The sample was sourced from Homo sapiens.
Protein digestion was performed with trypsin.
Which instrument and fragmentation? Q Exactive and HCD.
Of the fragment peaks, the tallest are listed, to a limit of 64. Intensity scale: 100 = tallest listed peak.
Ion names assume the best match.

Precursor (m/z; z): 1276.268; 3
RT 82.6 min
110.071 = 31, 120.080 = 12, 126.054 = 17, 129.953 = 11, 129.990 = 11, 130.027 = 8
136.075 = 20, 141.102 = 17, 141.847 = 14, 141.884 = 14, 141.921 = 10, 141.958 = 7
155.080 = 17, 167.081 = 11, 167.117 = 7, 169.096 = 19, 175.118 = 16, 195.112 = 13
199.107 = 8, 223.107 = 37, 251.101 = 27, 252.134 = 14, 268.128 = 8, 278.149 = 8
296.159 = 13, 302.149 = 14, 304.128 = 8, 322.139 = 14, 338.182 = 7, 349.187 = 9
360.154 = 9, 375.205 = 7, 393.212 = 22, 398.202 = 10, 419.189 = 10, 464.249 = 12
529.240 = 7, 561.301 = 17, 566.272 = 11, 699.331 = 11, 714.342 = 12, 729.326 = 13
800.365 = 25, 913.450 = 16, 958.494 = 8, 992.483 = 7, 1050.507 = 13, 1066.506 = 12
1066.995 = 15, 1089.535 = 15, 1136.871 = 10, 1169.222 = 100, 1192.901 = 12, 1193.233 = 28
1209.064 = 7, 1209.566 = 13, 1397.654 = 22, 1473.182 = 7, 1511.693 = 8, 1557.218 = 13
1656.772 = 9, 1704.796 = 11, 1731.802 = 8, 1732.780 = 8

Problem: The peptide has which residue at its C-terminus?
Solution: Arginine (R)

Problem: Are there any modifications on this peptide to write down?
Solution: No, nothing to report.

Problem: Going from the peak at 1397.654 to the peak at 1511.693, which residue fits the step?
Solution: A residue mass of 114.043, that of asparagine (N), matches the observed gap of 114.039.

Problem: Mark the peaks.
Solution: 175.118 (y1), 338.182 (y2), 566.272 (y4), 729.326 (y5), 800.365 (y6), 913.450 (y7), 1397.654 (y11), 699.331 (y11²⁺), 1511.693 (y12), 1066.506 (y18²⁺), 1209.064 (y21²⁺), 1473.182 (y26²⁺), 1557.218 (y28²⁺), 1704.796 (y31²⁺), 1169.222 (y32³⁺), 1192.901 (y33³⁺), 251.101 (b2), 322.139 (b3), 419.189 (b4), 714.342 (b7), 304.128 (b3-H2O), 223.107 (a2), 141.102 (int(AP-CO)), 155.080 (int(PG)), 167.117 (int(PP-CO)), 169.096 (int(AP)), 195.112 (int(PP)), 199.107 (int(PT)), 278.149 (int(PPT-H2O)), 296.159 (int(PPT)), 302.149 (int(PGF)), 393.212 (int(PPPT)), 398.202 (int(PATQ)), 464.249 (int(PPTPA)), 529.240 (int(PATQM)), 561.301 (int(PPPTPA)), 110.071 (imm. H), 120.080 (imm. F), 136.075 (imm. Y), 1193.233 (y33³⁺ M+1), 1209.566 (y21²⁺ M+1)

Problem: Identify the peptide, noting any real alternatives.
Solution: SYAPPPTPAPATQMPSTPGFVGYNPYSHLAYNNYR - secure, 99%